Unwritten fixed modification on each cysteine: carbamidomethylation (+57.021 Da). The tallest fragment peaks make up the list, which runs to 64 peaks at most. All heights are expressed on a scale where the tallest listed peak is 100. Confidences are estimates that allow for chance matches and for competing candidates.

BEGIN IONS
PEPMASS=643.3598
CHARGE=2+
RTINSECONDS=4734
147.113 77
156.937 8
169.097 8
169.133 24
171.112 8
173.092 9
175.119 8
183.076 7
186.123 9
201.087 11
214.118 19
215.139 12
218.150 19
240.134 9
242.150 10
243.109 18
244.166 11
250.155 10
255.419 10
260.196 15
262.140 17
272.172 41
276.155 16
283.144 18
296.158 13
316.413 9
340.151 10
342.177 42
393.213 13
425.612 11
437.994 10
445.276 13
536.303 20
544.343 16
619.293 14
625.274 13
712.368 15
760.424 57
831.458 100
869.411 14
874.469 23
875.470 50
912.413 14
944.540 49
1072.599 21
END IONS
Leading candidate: VNQLASEVNALK
Est. probability: 0.99
Lower-ranked matches: none
Modified residues: none | Error: +1.0 ppm | Matched intensity: 48% | Bond coverage: 8 of 11 | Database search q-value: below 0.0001 | Organism: Bdellovibrio bacteriovorus
Fragment ions: 831.46 -> y8, 147.11 -> y1, 760.42 -> y7, 944.54 -> y9, 342.18 -> b3, 1072.60 -> y10, 214.12 -> b2, 243.11 -> internal NQ, 544.34 -> y5, 260.20 -> y2, 445.28 -> y4, 242.15 -> internal QL, 186.12 -> a2

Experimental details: Experimental condition: organism: Bdellovibrio bacteriovorus; material: cells; extract: whole cell extract; method: Q Exactive, HCD, 120 min gradient. Digestion: trypsin. The fragmentation method was HCD.